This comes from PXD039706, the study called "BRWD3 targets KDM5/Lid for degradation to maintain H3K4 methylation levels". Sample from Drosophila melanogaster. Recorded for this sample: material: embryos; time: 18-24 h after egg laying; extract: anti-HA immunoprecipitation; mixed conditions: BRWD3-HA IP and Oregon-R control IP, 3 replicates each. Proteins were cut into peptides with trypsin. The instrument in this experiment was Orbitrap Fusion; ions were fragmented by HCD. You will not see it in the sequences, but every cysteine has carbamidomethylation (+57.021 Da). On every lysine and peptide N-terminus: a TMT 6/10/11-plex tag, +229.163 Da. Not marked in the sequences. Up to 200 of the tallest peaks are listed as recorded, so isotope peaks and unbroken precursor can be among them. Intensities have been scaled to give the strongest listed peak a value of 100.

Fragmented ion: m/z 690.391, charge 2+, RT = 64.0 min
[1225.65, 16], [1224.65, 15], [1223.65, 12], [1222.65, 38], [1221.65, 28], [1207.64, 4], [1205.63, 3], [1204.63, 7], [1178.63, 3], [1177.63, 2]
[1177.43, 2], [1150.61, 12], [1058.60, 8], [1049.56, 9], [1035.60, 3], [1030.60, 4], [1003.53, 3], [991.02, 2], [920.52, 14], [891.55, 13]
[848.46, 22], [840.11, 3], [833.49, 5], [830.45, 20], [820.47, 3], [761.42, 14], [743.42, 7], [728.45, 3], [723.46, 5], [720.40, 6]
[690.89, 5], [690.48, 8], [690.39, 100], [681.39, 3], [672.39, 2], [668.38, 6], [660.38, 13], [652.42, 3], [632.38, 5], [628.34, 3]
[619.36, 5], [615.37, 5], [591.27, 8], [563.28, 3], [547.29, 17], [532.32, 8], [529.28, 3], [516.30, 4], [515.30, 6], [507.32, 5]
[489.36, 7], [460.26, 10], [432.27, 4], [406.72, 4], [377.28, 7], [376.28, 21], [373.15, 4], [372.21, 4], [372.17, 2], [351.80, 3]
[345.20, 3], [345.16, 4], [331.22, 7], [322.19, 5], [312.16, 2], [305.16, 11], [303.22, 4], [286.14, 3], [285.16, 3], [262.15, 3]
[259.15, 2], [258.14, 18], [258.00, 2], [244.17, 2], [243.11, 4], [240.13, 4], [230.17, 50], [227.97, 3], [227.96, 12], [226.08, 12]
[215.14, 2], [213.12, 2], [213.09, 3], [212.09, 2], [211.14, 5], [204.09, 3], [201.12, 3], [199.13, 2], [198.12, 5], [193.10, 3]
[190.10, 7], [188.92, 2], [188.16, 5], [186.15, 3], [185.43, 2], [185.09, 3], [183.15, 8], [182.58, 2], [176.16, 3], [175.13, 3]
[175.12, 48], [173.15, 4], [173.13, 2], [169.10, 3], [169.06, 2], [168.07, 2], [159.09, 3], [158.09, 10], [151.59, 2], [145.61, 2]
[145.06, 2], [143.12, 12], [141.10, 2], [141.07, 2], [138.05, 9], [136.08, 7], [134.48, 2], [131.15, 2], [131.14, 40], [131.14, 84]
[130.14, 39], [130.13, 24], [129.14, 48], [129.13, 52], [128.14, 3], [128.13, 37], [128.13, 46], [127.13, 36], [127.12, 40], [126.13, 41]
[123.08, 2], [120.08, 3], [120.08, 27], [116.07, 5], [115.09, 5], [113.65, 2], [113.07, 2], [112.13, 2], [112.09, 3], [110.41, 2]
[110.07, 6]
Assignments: imm(R-NH3) at 112.09, imm(F) at 120.08, reporter ion at 126.13, reporter ion at 127.12, reporter ion at 127.13, reporter ion at 128.13, reporter ion at 128.13, reporter ion at 128.14, reporter ion at 129.13, reporter ion at 129.14, reporter ion at 130.13, reporter ion at 130.14, reporter ion at 131.14, reporter ion at 131.14, reporter ion at 131.15, y1-NH3 at 158.09, y1 at 175.12, cleaved tag at 230.17, internal TSP at 286.14, a1 at 303.22, y2-NH3 at 305.16, y2 at 322.19, b1 at 331.22, a2 at 432.27, b2 at 460.26, y4-NH3 at 515.30, y4-NH3 13C at 516.30, b3-H2O at 529.28, y4 at 532.32, b3 at 547.29, y5 at 619.36, a4 at 632.38, b4 at 660.38, p-H2O^2+ at 681.39, p^2+ at 690.39, p^2+ 13C at 690.89, y6 at 720.40, b5-H2O at 743.42, b5 at 761.42, a6 at 820.47, b6-H2O at 830.45, y7 at 833.49, b6 at 848.46, y8 at 920.52, a8 at 1030.60, y9 at 1049.56, b8 at 1058.60
Top hit: TESLTSPIFR, 99%
PTMs: only the fixed ones; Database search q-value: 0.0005; Protein match: Myosin heavy chain-like, isoform B (Mhcl, Q8INC3); Residues: 363-372; Taxon: Drosophila melanogaster; Order not shown by the fragments: P7-I8